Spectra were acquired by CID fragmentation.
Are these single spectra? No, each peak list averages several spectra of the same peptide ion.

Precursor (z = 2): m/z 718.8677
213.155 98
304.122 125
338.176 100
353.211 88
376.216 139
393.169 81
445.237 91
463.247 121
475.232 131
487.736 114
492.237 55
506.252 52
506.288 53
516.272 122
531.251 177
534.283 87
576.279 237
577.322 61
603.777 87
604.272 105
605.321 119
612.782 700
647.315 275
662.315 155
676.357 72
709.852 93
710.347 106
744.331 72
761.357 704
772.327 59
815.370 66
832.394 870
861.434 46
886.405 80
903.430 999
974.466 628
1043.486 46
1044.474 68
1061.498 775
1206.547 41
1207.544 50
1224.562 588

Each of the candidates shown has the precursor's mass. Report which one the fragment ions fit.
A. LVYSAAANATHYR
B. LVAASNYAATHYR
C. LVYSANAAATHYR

Final answer: A, LVYSAAANATHYR.

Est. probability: 99%
Fragment ions: b2 (213.155) | y2 (338.176) | b3 (376.216) | YSAA internal (393.169) | b4-H2O (445.237) | b4 (463.247) | y3 (475.232) | y9++ (487.736) | a5 (506.288) | b5-H2O (516.272) | y10++ (531.251) | b5 (534.283) | y4 (576.279) | a6 (577.322) | y11-H2O++ (603.777) | y11-NH3++ (604.272) | b6 (605.321) | y11++ (612.782) | y5 (647.315) | y12++ (662.315) | b7 (676.357) | precursor-H2O++ (709.852) | precursor-NH3++ (710.347) | y6-NH3 (744.331) | y6 (761.357) | y7-NH3 (815.370) | y7 (832.394) | b9 (861.434) | y8-NH3 (886.405) | y8 (903.430) | y9 (974.466) | y10-H2O (1043.486) | y10-NH3 (1044.474) | y10 (1061.498) | y11-H2O (1206.547) | y11-H2O isotope (1207.544) | y11 (1224.562)